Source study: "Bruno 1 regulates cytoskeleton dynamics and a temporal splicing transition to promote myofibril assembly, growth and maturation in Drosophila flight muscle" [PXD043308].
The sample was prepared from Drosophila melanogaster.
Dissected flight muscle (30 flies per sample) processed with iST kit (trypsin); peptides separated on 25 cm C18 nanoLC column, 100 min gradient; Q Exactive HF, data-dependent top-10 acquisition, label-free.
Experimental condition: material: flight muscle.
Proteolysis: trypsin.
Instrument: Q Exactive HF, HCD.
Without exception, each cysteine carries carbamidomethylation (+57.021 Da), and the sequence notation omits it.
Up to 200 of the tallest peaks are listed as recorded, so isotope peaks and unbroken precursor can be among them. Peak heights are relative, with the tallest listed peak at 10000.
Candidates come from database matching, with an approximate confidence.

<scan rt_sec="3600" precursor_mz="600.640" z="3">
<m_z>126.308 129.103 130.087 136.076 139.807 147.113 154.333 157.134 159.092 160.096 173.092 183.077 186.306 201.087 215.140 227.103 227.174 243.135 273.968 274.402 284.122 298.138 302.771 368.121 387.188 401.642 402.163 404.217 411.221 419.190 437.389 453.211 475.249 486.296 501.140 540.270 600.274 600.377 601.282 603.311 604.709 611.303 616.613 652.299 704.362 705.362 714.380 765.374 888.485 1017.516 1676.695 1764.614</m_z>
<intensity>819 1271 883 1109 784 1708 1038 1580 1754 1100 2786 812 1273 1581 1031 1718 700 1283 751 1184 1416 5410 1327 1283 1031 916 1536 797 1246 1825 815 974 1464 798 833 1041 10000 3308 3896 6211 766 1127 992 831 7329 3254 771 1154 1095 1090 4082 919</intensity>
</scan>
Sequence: EATAPEAIEAITGAAQEK [99%]
Monoisotopic mass: 1798.8949 Da | Protein match: Mitochondrial inner membrane protease ATP23 (Dmel\CG5131, Q9VJD0) | Organism: Drosophila melanogaster | Neutral mass: 1798.898 Da | Order not shown by the fragments: E1-A2, T3-A4, P5-I8, A10-I11, G13-A14, Q16-E17
Assignments:
- y1-H2O, 129.103
- y1-NH3, 130.087
- y1, 147.113
- a2, 173.092
- b2-H2O, 183.077
- b2, 201.087
- int IT, 215.140
- int PE, 227.103
- int IE, 243.135
- b3-H2O, 284.122
- int APE, 298.138
- y3-NH3, 387.188
- y3, 404.217
- y4, 475.249
- int PEAIE, 540.270
- y6, 603.311
- int PEAIEA, 611.303
- b7-H2O, 652.299
- y7, 704.362
- y7 M+1, 705.362
- y14(2+), 714.380
- b8-H2O, 765.374
- y9, 888.485
- y10, 1017.516